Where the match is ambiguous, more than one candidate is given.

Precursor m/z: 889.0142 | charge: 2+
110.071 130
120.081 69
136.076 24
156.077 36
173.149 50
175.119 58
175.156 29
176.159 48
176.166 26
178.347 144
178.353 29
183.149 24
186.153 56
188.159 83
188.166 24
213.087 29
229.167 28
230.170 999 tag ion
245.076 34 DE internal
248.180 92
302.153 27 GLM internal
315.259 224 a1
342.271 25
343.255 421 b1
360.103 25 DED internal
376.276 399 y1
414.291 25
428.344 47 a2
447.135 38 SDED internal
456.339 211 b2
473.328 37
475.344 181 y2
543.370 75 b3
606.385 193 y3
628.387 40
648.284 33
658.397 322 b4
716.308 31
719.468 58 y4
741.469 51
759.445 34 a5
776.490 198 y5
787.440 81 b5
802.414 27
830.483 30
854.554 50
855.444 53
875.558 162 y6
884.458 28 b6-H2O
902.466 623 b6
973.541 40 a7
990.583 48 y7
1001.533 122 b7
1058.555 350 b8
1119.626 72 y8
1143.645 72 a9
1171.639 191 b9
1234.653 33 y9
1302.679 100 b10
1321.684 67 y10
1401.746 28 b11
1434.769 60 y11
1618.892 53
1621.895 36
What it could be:
  (tmt)-LLSDEDVGLMVK(tmt) | 0.99
Modifications: a TMT 6/10/11-plex tag on the N-terminus and a TMT 6/10/11-plex tag on K12 | Molecular formula: C73[13C]8H139N15[15N]2O24S | Monoisotopic mass: 1776.0109 Da | Backbone bonds with an ion: 11 of 11 | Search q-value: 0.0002 | Protein: Neutrophil cytosol factor 4 (Ncf4, P97369) | Residues: 297-308 | Observed mass: 1776.014 Da

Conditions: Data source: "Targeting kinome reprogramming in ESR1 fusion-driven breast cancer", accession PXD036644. The study covers Homo sapiens and Mus musculus. The study profiles proteome, phosphoproteome and enriched kinome of estrogen receptor-positive breast cancer patient-derived xenograft tumors, including ESR1 fusion-driven models, to find kinase reprogramming that could be targeted. Tumors were compared in multiplexed TMT experiments with deep fractionation and by targeted kinobead assays. Enzymatic digestion was performed using trypsin. Measured on LTQ Orbitrap (HCD).